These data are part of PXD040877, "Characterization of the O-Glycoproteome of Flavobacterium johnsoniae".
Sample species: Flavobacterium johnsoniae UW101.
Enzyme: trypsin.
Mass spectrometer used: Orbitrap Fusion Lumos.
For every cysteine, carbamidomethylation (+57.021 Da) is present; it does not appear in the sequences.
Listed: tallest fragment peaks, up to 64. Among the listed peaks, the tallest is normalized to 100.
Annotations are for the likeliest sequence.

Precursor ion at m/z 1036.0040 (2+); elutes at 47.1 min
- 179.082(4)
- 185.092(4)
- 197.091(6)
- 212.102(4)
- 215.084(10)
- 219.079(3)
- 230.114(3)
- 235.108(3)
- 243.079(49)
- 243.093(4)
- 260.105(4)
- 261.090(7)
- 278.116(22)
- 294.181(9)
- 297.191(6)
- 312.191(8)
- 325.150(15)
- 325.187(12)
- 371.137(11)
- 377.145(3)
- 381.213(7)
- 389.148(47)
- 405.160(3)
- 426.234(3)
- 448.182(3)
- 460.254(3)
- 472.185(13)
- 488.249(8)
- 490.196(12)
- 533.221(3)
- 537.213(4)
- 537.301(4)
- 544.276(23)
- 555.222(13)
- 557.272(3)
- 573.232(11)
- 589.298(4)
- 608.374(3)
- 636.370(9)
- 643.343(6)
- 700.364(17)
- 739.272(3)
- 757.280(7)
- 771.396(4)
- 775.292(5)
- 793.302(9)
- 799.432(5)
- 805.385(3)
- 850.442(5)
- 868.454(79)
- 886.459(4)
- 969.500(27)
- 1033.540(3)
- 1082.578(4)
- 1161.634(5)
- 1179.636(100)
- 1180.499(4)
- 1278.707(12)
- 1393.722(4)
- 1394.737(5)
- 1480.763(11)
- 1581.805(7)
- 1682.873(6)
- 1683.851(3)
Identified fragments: b2-CH4SO at 197.091, int. QT-H2O at 212.102, int. QT at 230.114, int. SF at 235.108, b2-H2O at 243.079, b2 at 261.090, y2 at 294.181, int. PIT at 312.191, b3-CH4SO at 325.150, int. PAGV at 325.187, b3-H2O at 371.137, y3 at 381.213, b3 at 389.148, int. TTSD at 405.160, b4-H2O at 472.185, int. PAGVY at 488.249, b4 at 490.196, int. PITPAG at 537.301, y4 at 544.276, b5-H2O at 573.232, y5 at 643.343, y6 at 700.364, y7 at 771.396, b7-H2O at 775.292, b7 at 793.302, y8-H2O at 850.442, y8 at 868.454, y9 at 969.500, y10 at 1082.578, y11-H2O at 1161.634, y11 at 1179.636, y12 at 1278.707, y13 at 1393.722, y13 isotope at 1394.737, y14 at 1480.763, y15 at 1581.805, y16 at 1682.873
Call: [Acetyl]-M[Oxidation]AQTTSDVPITPAGVYSFK (fairly confident, 90%)
Modifications: acetylation on the N-terminus and oxidation on M1
Elemental formula: C92H143N21O31S
Theoretical neutral mass: 2069.9980 Da
Error: -2.2 ppm
Matched intensity: 80%
Bond coverage: 16 of 18
Observed mass: 2069.993 Da
Residues the ladder does not order: M1-A2, F18-K19